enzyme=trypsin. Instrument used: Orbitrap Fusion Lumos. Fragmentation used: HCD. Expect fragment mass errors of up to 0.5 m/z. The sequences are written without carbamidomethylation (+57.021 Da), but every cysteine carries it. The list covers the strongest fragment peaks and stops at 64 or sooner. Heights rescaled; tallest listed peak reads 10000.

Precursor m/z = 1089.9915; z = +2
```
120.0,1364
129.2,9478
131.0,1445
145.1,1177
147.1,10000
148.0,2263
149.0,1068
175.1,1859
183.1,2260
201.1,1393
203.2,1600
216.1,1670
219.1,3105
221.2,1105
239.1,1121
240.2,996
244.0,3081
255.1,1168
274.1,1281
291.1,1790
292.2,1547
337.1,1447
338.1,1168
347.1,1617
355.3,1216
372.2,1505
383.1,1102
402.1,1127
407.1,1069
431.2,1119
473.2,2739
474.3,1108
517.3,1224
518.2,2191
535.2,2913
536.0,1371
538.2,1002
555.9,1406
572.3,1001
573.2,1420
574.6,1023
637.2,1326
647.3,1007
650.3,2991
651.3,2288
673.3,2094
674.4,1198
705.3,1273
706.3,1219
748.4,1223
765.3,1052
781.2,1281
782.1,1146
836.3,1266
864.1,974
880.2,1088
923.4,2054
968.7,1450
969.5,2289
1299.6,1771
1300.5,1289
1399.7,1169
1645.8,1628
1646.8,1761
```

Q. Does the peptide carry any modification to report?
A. Nope.

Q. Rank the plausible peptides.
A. NEKYDMVTDCSYTVAQVR
Estimated confidence: 99%

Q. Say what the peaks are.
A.
m/z 175.1: y1
m/z 274.1: y2
m/z 402.1: y3
m/z 473.2: y4
m/z 572.3: y5
m/z 673.3: y6
m/z 836.3: y7
m/z 923.4: y8
m/z 1299.6: y11
m/z 765.3: y13^2
m/z 968.7: y16^2
m/z 244.0: b2
m/z 372.2: b3
m/z 535.2: b4
m/z 650.3: b5
m/z 781.2: b6
m/z 880.2: b7
m/z 355.3: b3-NH3
m/z 517.3: b4-H2O
m/z 518.2: b4-NH3
m/z 216.1: a2
m/z 474.3: y4 isotope
m/z 536.0: b4 isotope
m/z 674.4: y6 isotope
m/z 1300.5: y11 isotope